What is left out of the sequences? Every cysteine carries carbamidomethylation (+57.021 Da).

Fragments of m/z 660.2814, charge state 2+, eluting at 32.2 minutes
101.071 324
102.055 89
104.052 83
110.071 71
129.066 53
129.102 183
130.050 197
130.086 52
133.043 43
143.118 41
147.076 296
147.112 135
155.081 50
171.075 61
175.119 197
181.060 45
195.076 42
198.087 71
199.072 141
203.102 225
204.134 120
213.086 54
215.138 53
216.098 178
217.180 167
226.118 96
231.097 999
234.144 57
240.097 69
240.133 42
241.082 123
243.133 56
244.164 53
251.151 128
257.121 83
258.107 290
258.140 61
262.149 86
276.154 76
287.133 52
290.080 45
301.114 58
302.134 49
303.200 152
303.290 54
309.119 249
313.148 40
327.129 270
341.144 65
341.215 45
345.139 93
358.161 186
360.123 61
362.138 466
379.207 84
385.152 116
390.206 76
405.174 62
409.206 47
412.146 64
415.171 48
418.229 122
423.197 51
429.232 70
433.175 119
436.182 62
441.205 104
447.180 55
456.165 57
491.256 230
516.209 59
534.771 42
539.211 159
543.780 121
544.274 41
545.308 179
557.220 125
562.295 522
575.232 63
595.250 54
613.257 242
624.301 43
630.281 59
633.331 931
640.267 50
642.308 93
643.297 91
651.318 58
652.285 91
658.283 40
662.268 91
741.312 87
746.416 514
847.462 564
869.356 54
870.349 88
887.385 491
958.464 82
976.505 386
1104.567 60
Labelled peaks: 147.076 [y1+]; 447.180 [y4+]; 662.268 [y6+]; 887.385 [y9+]; 231.097 [b2+]; 362.138 [b3+]; 433.175 [b4+]; 658.283 [b7+]; 129.066 [y1-H2O+]; 130.050 [y1-NH3+]; 258.107 [y2-NH3+]; 870.349 [y9-NH3+]; 213.086 [b2-H2O+]; 203.102 [a2+]; 198.087 [int. GAS-H2O]; 216.098 [int. GAS]; 226.118 [int. APG]; 287.133 [int. ASQ]; 301.114 [int. QGD]; 313.148 [int. PGAS]; 101.071 [immonium Q]; 102.055 [immonium E]; 104.052 [immonium M]
Putative IDs:
#1 TEMAPGASQGDQQ 0.99
Precursor error: +1.7 ppm
Backbone bonds with an ion: 6 of 12
Taxon: Homo sapiens
Residues whose order the peaks leave open: T1-E2, P5-A7, S8-Q9, G10-Q12

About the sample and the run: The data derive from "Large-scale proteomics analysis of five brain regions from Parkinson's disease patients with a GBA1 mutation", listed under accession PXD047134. Sampled organism(s): Homo sapiens. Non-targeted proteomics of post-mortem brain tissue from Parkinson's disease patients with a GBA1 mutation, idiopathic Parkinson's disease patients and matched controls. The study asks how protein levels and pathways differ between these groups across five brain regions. Sample conditions: material: brain tissue; clinical group: idiopathic Parkinson's disease. Cleavage enzyme: trypsin. MS instrument: Q Exactive HF | fragmentation: HCD.